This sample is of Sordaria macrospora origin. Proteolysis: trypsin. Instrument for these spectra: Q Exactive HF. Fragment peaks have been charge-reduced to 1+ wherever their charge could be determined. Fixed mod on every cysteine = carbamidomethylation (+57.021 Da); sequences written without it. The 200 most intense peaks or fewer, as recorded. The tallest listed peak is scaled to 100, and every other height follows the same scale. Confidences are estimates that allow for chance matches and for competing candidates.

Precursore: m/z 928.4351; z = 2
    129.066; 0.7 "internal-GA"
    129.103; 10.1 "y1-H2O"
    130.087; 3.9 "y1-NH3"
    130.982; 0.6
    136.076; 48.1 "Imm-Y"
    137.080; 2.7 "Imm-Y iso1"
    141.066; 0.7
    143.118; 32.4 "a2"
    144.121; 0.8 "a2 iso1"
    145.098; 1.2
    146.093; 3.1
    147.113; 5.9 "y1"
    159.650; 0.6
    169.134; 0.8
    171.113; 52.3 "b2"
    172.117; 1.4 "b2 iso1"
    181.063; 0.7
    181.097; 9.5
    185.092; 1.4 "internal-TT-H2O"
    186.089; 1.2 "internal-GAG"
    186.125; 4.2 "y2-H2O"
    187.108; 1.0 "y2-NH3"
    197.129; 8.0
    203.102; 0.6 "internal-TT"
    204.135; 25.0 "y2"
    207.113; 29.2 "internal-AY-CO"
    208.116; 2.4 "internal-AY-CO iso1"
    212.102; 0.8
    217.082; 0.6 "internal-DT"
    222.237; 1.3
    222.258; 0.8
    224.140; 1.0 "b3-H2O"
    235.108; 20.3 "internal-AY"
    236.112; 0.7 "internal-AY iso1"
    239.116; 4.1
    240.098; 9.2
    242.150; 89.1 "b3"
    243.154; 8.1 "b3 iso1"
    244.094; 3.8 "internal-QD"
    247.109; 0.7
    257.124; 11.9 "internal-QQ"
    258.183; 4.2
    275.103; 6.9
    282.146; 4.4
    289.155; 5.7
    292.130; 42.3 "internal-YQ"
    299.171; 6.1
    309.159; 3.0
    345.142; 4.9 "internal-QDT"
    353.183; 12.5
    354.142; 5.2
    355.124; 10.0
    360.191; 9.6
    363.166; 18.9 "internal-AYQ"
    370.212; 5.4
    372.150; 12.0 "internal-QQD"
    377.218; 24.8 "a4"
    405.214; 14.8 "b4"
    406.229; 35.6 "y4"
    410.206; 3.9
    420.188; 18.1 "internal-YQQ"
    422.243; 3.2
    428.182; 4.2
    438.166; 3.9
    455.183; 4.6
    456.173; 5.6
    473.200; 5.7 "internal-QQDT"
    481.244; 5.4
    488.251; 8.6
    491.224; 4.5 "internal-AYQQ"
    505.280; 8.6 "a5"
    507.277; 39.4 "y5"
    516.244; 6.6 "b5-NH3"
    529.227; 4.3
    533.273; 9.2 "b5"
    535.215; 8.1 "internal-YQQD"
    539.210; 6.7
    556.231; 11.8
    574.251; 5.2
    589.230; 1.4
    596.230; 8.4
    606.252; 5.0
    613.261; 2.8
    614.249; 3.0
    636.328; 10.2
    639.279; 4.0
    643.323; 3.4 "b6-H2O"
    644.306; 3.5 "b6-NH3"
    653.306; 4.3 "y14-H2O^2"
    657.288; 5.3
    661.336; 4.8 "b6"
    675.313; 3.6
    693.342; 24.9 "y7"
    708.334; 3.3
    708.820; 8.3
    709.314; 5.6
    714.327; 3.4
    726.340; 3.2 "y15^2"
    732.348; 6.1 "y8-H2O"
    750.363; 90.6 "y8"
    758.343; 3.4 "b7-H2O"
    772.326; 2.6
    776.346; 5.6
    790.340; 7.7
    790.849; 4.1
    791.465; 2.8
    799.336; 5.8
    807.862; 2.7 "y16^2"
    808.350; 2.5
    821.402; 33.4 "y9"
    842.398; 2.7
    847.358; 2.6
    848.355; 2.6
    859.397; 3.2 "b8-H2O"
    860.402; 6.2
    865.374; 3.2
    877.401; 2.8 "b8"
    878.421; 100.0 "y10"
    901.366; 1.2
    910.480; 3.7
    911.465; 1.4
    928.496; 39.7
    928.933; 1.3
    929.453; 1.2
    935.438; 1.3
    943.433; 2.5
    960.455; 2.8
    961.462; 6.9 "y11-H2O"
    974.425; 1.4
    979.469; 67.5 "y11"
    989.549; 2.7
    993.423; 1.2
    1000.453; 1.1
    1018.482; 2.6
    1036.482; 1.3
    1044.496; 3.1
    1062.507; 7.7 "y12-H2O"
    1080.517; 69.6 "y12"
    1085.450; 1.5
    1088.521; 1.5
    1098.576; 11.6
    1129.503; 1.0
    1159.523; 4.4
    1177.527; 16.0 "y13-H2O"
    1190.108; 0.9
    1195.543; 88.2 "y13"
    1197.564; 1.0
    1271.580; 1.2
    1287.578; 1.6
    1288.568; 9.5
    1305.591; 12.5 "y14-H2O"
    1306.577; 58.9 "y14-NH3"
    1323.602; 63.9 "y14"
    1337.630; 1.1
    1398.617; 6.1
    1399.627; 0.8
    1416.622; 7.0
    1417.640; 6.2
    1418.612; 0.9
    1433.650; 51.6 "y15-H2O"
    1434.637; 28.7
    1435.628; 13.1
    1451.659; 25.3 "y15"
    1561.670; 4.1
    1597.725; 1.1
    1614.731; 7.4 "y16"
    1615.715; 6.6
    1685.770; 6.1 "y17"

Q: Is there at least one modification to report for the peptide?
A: No, none.

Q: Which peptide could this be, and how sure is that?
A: GIAYQQDTTGAGGETTTGK - confident, 99%

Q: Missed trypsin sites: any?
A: Zero.